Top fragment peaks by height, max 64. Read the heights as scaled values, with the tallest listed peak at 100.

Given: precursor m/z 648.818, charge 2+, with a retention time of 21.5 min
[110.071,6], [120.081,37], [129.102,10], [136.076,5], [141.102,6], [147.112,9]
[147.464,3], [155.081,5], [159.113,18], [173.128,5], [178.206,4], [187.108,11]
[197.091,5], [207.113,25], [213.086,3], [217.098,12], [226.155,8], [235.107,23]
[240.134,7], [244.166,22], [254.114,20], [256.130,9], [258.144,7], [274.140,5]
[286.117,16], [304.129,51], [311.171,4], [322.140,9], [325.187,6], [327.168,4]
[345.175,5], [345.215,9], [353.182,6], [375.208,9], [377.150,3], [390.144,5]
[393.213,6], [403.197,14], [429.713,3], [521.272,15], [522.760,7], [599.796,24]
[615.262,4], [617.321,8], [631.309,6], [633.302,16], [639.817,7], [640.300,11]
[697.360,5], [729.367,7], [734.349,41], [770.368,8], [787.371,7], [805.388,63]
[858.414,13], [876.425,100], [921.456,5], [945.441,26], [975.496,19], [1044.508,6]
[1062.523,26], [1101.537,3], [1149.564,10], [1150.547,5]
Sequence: FSSVAATC[+57.0215]QTPK (confidence 99%)
Modifications: carbamidomethylation on C8 | Molecular formula: C55H89N15O19S | Calculated monoisotopic mass: 1295.6180 Da | Matched intensity: 73% | Stretches of unproven order: C8-Q9
Assigned peaks:
imm(F)	120.081
y1-H2O	129.102
y1	147.112
SV-CO internal	159.113
SV internal	187.108
a2	207.113
b2-H2O	217.098
y2-H2O	226.155
b2	235.107
SVA-H2O internal	240.134
y2	244.166
SSV-H2O internal	256.130
SVA internal	258.144
SSV internal	274.140
b3-H2O	304.129
b3	322.140
QTP internal	327.168
SSVA internal	345.175
y3	345.215
TC[+57.0215]Q internal	390.144
y7^2	403.197
y8-H2O^2	429.713
y10-H2O^2	522.760
y5	633.302
parent-H2O^2	639.817
parent-NH3^2	640.300
y6	734.349
y7-H2O	787.371
y7	805.388
y8-H2O	858.414
y8	876.425
y9	975.496
y10-H2O	1044.508
y10	1062.523
y11	1149.564

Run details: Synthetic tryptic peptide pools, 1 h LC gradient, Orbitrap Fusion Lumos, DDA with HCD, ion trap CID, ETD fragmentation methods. Conditions of this sample: run type: standard; material: synthetic tryptic peptide pool. Frag. method: HCD. Origin: chemical peptide synthesis.